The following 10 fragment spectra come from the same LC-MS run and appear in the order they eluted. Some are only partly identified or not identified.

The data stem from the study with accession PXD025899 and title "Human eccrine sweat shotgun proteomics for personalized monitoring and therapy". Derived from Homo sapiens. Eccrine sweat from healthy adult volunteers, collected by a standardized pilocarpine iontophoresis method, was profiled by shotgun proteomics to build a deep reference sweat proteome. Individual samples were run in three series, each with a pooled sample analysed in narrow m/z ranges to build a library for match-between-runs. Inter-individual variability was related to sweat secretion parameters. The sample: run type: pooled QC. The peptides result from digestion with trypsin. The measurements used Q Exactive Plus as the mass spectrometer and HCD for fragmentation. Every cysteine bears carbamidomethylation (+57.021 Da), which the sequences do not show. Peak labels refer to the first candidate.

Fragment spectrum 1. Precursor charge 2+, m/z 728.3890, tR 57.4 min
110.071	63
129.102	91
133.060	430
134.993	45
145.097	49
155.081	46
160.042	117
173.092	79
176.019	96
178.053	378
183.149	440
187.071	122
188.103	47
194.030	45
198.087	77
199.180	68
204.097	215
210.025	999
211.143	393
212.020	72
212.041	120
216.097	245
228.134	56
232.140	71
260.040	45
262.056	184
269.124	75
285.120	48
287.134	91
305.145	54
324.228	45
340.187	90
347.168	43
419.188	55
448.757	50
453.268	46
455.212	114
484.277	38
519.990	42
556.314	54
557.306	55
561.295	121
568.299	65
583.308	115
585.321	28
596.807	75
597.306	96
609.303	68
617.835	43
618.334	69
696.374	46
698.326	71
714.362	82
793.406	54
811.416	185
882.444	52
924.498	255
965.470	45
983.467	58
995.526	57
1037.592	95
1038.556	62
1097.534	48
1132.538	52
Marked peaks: y1+ +N at 133.060, y2+ +A at 204.097, y3+ +T at 305.145, y4+ +N at 419.188, y10+ at 1132.538, b2+ +IP at 211.143, b3+ +I at 324.228, b4+ +E at 453.268, b5+ +D at 568.299, b7+ +KD at 811.416, b8+ +L at 924.498, b9+ +I at 1037.592, y2-NH3+ at 187.071, y3-H2O+ at 287.134, b6-NH3++ at 340.187, b7-H2O+ at 793.406, b11-H2O++ at 617.835, b11-NH3++ at 618.334, a2+ at 183.149, int(PIED) at 455.212, int(PIEDK) at 583.308
Match: IPIEDKDLINTAN, very high

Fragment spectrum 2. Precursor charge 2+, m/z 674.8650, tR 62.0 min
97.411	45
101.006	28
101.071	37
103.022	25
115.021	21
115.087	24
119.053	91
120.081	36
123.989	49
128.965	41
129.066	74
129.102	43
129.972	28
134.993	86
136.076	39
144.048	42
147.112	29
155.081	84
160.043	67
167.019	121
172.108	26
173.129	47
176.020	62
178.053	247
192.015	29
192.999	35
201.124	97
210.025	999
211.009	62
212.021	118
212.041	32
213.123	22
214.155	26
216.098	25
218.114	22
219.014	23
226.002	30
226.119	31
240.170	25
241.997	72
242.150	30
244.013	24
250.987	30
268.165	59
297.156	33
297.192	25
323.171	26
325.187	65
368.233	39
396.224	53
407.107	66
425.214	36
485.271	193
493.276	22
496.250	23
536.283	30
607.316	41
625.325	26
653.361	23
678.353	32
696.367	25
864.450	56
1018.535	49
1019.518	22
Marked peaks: y3+ +GAA at 218.114, y6+ +PGL at 485.271, y8+ +PA at 653.361, b2+ +SL at 201.124, b8+ at 625.325, b9+ +A at 696.367, b11+ +PA at 864.450, b13+ +PG at 1018.535, b7-H2O+ at 536.283, b8-H2O+ at 607.316, b9-H2O+ at 678.353, a2+ at 173.129
Match: SLAGPAGAAPAPGLGAA, high

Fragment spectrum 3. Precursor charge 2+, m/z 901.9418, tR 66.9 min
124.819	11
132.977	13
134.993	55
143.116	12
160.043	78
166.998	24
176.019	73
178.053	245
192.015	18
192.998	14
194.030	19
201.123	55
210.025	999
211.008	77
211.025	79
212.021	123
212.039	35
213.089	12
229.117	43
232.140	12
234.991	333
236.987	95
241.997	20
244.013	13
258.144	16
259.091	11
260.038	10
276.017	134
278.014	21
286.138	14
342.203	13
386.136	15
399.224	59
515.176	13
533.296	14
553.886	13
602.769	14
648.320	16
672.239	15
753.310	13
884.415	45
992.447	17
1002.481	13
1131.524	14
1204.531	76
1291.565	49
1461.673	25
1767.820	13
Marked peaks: y5+ at 533.296, y6+ +D at 648.320, y9+ +SQE at 992.447, y11+ +PD at 1204.531, y11++ at 602.769, y12+ +S at 1291.565, y14+ +GL at 1461.673, b2+ +DI at 229.117, b3+ +I at 342.203, b4+ +G at 399.224, a2+ at 201.123
Match: DIIGLSPDSQEDESGIK, high

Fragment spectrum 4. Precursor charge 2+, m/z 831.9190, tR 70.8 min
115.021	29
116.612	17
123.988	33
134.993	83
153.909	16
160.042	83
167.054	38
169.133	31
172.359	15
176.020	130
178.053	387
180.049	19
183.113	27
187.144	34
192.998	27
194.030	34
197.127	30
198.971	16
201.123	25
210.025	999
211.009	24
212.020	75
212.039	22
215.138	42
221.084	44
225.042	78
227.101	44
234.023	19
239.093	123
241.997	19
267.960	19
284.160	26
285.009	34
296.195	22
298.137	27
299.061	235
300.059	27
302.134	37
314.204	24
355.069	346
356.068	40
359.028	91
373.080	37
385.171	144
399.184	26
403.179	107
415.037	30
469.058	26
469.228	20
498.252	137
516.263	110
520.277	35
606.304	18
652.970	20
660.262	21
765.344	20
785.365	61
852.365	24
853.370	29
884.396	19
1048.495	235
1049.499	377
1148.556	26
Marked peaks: y6+ at 765.344, y7+ +S at 852.365, y9+ +PV at 1048.495, b3+ +SDV at 302.134, b4+ +T at 403.179, b5+ +L at 516.263, b4-H2O+ at 385.171, b5-H2O+ at 498.252
Match: SDVTLVPVSCSELEK, moderate

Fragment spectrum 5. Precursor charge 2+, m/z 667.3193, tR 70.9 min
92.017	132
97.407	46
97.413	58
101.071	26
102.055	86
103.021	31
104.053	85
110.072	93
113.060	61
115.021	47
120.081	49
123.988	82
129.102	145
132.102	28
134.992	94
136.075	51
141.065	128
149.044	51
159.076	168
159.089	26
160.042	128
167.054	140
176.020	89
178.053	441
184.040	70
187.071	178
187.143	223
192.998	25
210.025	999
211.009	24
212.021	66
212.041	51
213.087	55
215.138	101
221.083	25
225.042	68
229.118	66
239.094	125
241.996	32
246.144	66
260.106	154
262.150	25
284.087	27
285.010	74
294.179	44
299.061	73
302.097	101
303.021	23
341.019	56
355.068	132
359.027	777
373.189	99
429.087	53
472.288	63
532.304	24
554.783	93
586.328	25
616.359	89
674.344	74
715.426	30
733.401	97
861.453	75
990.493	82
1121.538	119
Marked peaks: y1+ +L at 132.102, y2+ +N at 246.144, y5+ +KLE at 616.359, y6+ +V at 715.426, b2+ +GE at 187.071, b3+ +D at 302.097, y2-NH3+ at 229.118, b3-H2O+ at 284.087, a2+ at 159.076, E immonium at 102.055, M immonium at 104.053
Match: GEDGEMVKLENL, moderate

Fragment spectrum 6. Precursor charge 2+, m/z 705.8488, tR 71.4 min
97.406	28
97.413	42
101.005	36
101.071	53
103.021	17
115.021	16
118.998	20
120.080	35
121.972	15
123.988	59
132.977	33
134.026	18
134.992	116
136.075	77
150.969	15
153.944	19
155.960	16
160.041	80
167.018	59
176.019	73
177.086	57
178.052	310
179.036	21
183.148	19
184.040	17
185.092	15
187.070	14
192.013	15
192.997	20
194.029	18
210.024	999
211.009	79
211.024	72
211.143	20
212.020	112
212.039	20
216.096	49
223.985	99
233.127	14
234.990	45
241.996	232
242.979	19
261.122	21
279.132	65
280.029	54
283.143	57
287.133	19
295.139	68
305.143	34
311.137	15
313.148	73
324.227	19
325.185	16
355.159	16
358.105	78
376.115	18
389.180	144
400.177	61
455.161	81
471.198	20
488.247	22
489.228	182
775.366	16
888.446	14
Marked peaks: y2+ +SA at 177.086, y3+ +Q at 305.143, y5+ +PS at 489.228, b2+ +YF at 311.137, y3-H2O+ at 287.133, a2+ at 283.143, Q immonium at 101.071, F immonium at 120.080, Y immonium at 136.075
Match: YFSSNPIIPSQSA, low

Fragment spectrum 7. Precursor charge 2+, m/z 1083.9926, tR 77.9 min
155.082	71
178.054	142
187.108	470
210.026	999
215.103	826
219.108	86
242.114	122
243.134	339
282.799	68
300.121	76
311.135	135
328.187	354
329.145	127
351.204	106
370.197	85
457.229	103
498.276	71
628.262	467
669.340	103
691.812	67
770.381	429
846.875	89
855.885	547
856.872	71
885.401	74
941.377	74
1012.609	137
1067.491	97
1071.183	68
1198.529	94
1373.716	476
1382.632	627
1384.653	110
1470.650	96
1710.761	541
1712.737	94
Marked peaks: y3+ +GFK at 351.204, y4+ +F at 498.276, y6+ +GN at 669.340, y7+ +T at 770.381, y8+ +D at 885.401, y11+ +DPT at 1198.529, y13+ +PS at 1382.632, y13++ at 691.812, y17+ at 1710.761, y17++ at 855.885, b2+ +DV at 215.103, b3+ +L at 328.187, b4+ +E at 457.229, y17-H2O++ at 846.875, a2+ at 187.108, int(PG) at 155.082, int(PGS) at 242.114, int(LE) at 243.134, int(PSD) at 300.121, int(PGSS) at 329.145
Match: DVLEPGSSPSDPTDTGNFGFK, very high

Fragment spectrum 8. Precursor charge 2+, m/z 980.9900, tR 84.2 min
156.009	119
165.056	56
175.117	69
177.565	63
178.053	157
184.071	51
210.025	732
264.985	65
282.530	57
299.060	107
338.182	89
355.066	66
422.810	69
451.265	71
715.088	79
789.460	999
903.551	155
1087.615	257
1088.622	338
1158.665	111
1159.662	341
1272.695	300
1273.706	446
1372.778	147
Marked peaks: y1+ +R at 175.117, y2+ +Y at 338.182, y3+ +L at 451.265, y6+ +PQL at 789.460, y9+ +GQ[Deamidated]I at 1088.622, y10+ +A at 1159.662, y11+ +N at 1273.706, y12+ +V at 1372.778, b2-H2O+ at 184.071
Match: SNNGTDVNAGQ[Deamidated]IPQLLYR, low; alternatively SNNGTDVN[Deamidated]AGQIPQLLYR, very low; alternatively SNN[Deamidated]GTDVNAGQIPQLLYR, very low
Same sequence; the site is what is uncertain.

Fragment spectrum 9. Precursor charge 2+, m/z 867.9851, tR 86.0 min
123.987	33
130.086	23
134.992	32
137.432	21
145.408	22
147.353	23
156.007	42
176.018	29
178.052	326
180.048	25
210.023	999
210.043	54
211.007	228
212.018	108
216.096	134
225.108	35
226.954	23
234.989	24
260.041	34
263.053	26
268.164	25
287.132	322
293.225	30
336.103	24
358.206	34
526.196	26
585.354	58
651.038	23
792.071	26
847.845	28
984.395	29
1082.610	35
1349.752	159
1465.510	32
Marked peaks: y5+ at 585.354, y10+ at 1082.610, y13+ +PAV at 1349.752, b2+ +SQ at 216.096, b3+ +A at 287.132, y1-NH3+ at 130.086, int(AVP) at 268.164
Match: SQAVPAVTEGPIPEVLK, high

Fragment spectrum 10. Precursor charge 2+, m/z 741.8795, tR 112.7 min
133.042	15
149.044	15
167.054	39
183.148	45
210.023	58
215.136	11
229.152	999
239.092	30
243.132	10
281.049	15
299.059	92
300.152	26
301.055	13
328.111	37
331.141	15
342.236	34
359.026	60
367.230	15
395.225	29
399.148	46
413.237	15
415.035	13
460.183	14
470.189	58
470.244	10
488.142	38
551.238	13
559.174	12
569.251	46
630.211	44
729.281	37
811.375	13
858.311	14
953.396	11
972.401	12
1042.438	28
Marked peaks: y2+ +PI at 229.152, y3+ +I at 342.236, b2+ +EL at 243.132, b3+ +G at 300.152, b4+ +I at 413.237, b10+ at 1042.438, b4-H2O+ at 395.225, b9-H2O+ at 953.396, a2+ at 215.136, int(PDD) at 328.111, int(GIC) at 331.141, int(PDDA) at 399.148, int(CPDD) at 488.142, int(PDDAAV) at 569.251, C(cam) immonium at 133.042
Match: ELGICPDDAAVIPI, high